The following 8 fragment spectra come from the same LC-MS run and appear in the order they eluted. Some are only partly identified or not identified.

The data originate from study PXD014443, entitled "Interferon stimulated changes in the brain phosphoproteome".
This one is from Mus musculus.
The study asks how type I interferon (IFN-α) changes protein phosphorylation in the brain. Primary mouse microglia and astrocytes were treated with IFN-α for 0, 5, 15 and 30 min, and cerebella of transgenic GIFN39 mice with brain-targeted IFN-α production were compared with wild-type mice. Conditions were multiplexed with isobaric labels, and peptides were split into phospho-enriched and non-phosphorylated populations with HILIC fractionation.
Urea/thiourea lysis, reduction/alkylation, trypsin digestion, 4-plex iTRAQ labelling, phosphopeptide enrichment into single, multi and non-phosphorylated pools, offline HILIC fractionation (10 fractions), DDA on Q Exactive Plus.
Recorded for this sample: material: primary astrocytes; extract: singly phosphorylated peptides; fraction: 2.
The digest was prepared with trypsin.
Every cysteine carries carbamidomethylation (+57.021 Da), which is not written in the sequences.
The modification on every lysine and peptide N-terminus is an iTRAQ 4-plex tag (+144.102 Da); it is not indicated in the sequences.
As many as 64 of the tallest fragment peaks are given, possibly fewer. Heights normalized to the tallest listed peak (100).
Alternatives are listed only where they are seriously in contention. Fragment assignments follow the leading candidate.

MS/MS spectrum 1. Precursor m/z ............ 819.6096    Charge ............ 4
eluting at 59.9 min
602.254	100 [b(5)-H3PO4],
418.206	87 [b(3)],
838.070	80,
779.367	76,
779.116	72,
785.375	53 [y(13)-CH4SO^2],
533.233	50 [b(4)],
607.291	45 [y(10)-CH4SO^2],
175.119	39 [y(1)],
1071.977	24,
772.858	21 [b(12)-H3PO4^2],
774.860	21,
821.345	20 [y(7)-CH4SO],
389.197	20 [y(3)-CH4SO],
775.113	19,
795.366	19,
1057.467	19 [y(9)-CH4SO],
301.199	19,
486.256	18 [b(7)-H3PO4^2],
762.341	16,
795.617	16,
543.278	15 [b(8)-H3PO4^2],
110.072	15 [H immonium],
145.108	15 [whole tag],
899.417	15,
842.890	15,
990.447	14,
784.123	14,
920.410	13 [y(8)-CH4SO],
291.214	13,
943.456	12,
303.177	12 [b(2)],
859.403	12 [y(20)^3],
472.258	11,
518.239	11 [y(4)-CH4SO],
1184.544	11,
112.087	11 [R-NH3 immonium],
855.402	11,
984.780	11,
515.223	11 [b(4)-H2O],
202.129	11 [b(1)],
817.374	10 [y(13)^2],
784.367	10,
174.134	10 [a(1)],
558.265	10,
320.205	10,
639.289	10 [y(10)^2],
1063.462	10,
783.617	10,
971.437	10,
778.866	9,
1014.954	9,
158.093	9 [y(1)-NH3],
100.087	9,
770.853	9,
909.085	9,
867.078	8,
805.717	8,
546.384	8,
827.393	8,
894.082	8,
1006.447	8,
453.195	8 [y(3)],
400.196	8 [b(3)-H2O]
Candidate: GTDDS(+79.97)PKNSQEDLQDRHVSSEEM(+15.99)MR (very likely, 90%)
Precursor mass error: -0.6 ppm

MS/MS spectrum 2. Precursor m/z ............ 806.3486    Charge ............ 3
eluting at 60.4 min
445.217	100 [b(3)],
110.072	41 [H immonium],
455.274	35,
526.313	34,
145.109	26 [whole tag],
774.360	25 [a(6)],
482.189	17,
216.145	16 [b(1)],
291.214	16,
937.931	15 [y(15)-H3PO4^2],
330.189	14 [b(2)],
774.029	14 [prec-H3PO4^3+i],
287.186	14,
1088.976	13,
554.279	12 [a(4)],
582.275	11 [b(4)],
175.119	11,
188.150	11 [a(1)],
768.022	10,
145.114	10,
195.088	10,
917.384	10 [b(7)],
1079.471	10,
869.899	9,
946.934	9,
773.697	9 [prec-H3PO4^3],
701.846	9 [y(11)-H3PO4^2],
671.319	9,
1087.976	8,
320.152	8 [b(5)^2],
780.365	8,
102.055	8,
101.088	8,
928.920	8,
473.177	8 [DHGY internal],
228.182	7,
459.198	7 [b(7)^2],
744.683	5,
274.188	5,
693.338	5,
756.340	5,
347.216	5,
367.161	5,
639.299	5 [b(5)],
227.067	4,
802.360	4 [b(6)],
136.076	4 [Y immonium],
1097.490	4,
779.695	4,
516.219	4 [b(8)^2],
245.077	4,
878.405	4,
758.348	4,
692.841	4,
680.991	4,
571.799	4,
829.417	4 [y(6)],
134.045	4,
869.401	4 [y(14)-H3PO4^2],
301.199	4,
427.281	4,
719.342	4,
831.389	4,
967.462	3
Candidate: ANDHGYDNFRSS(+79.97)NKYSSS (toss-up, 40%); or ANDHGYDNFRS(+79.97)SNKYSSS (long shot, 35%); or ANDHGYDNFRSSNKYSS(+79.97)S (long shot, 15%); or ANDHGYDNFRSSNKYS(+79.97)SS (long shot, 10%)
The site of the modification is ambiguous.

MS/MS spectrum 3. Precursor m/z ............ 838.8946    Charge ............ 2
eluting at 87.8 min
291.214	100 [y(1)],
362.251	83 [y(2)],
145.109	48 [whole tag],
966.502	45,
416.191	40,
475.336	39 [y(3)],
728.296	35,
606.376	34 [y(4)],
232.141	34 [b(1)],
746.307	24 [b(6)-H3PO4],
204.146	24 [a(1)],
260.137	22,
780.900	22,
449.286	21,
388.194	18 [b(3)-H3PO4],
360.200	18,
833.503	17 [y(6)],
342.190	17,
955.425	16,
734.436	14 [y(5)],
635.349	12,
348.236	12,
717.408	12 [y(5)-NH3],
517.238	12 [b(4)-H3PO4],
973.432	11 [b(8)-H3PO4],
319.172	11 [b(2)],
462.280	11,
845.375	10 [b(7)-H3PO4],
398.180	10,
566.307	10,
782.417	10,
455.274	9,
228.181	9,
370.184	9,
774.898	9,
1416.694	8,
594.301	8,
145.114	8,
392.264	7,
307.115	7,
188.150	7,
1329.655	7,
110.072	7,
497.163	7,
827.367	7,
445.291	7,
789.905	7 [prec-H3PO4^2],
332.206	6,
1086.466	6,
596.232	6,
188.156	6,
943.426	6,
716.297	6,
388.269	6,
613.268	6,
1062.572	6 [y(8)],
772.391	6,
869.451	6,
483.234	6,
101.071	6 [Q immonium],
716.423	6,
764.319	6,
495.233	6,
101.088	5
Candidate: SSS(+79.97)ENDVQMLAK (very likely, 95%)
Precursor mass error: +0.9 ppm

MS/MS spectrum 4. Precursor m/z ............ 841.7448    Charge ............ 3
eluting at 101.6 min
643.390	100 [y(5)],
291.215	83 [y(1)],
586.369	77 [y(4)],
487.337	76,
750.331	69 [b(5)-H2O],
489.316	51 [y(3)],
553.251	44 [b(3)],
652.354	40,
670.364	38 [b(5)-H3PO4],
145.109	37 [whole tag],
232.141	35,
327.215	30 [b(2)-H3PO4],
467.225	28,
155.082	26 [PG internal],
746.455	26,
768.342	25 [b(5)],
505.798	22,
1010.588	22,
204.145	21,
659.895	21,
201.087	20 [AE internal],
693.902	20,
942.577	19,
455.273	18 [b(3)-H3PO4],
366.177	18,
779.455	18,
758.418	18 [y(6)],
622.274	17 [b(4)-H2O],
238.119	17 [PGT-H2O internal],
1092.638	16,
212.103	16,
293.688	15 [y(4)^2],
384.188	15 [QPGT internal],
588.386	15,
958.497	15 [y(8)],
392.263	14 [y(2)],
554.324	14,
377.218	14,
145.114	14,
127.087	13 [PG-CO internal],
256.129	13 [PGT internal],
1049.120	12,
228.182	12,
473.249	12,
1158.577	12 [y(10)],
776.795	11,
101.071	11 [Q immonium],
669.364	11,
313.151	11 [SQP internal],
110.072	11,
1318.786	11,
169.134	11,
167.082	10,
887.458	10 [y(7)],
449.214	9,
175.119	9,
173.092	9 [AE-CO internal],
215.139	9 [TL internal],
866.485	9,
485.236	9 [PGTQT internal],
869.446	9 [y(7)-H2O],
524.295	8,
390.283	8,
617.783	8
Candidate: S(+79.97)LQSQPGTQTLAEAEDGPPTK (near certain, 99%)
Precursor mass error: -0.8 ppm

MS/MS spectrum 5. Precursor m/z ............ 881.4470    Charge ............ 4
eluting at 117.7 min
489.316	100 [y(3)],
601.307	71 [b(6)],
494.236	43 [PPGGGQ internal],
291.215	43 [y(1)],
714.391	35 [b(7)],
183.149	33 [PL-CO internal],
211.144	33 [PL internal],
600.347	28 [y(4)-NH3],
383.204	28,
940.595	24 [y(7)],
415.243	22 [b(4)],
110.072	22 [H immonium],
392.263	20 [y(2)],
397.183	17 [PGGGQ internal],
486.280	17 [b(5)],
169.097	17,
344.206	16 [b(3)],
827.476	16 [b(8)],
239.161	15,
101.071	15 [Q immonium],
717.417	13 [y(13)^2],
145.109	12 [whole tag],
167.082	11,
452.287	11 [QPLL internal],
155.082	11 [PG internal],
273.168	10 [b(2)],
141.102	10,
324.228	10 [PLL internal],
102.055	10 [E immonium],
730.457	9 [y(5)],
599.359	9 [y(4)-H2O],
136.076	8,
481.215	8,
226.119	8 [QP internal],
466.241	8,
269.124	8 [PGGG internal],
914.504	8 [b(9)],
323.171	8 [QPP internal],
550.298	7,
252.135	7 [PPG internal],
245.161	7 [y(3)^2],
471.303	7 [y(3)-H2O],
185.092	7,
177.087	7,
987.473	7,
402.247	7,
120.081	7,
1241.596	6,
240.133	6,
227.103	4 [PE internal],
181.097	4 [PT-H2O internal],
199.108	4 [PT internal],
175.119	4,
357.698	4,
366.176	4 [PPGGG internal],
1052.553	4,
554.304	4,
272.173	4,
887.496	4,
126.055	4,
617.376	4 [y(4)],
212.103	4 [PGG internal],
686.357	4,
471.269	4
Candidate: GAAAADLLSSS(+79.97)PESQHGGTQPPGGGQPLLQPTK (toss-up, 60%); or GAAAADLLSS(+79.97)SPESQHGGTQPPGGGQPLLQPTK (long shot, 10%); or GAAAADLLSSSPES(+79.97)QHGGTQPPGGGQPLLQPTK (long shot, 10%); or GAAAADLLSSSPESQHGGT(+79.97)QPPGGGQPLLQPTK (long shot, 5%)
The site of the modification is ambiguous.

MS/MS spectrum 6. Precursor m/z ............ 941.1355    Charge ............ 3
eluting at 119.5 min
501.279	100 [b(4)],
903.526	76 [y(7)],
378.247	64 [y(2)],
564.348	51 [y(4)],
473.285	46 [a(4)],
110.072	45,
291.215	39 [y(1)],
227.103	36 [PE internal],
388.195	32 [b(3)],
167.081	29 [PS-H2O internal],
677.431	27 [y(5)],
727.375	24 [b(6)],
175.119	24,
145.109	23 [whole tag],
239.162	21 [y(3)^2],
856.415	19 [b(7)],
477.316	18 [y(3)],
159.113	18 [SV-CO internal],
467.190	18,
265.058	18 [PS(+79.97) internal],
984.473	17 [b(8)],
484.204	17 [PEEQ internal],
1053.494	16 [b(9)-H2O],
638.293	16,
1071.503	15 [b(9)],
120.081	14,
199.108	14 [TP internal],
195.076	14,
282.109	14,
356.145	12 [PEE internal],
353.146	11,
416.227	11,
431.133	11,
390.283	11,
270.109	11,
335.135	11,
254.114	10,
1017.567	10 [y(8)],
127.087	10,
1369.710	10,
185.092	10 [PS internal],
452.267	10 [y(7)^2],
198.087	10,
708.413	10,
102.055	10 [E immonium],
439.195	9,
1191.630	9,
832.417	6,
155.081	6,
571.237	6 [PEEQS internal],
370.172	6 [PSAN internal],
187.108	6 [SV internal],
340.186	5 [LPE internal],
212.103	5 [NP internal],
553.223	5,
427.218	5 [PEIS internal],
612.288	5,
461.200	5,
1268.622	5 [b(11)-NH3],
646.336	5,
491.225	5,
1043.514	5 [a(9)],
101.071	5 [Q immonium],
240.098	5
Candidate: EGGLPEEQSLTPS(+79.97)PSANPEISVSK (toss-up, 50%); or EGGLPEEQSLT(+79.97)PSPSANPEISVSK (toss-up, 40%); or EGGLPEEQSLTPSPS(+79.97)ANPEISVSK (long shot, 10%)
The site of the modification is ambiguous.

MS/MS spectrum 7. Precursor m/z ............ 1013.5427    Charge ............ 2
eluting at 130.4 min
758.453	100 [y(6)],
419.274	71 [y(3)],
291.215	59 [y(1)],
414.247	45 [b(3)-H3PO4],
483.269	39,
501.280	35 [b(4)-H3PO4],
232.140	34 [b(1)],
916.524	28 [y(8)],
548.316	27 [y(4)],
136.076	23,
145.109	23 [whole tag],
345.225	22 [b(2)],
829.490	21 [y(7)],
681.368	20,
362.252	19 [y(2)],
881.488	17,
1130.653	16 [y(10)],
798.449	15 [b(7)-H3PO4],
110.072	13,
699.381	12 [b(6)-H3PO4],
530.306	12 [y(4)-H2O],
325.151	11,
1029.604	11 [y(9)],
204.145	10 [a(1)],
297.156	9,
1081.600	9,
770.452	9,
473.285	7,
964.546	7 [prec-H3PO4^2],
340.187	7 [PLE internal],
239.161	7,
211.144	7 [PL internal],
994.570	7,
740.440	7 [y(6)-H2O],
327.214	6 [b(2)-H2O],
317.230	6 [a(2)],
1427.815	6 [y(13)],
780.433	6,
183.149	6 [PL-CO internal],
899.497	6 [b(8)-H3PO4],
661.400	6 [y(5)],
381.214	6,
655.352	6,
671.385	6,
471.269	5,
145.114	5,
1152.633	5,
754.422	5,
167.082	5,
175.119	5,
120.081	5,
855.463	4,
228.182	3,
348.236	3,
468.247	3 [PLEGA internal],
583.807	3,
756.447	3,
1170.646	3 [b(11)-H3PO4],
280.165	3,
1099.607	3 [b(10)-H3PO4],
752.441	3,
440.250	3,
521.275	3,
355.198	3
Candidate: SLS(+79.97)SPTVTLSAPLEGAK (likely, 65%); or SLSS(+79.97)PTVTLSAPLEGAK (long shot, 35%)
The site of the modification is ambiguous.

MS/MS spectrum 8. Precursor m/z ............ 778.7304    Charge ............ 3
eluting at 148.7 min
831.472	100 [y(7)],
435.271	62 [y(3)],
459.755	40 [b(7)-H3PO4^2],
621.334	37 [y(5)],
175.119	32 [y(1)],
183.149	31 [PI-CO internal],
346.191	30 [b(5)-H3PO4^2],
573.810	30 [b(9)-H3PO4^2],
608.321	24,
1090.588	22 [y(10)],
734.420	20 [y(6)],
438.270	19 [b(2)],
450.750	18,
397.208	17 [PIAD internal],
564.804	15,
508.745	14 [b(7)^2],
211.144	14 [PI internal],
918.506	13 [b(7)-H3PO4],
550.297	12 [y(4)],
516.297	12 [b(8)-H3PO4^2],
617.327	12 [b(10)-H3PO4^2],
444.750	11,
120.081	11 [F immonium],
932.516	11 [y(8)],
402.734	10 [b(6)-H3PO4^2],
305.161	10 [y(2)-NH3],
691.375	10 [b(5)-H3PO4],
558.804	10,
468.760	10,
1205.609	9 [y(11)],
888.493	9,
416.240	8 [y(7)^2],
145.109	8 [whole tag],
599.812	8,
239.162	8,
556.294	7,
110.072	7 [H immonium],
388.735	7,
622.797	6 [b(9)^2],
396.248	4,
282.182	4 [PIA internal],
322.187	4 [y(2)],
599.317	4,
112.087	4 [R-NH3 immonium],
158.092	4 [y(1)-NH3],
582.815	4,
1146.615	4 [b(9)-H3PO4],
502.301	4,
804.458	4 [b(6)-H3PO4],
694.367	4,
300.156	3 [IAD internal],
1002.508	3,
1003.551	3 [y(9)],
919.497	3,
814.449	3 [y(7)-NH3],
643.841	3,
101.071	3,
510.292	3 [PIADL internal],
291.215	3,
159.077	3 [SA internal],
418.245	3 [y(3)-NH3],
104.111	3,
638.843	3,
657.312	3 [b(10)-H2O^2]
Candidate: HRPSS(+79.97)LNLDSATPIADLFR (likely, 75%); or HRPS(+79.97)SLNLDSATPIADLFR (long shot, 25%)
The site of the modification is ambiguous.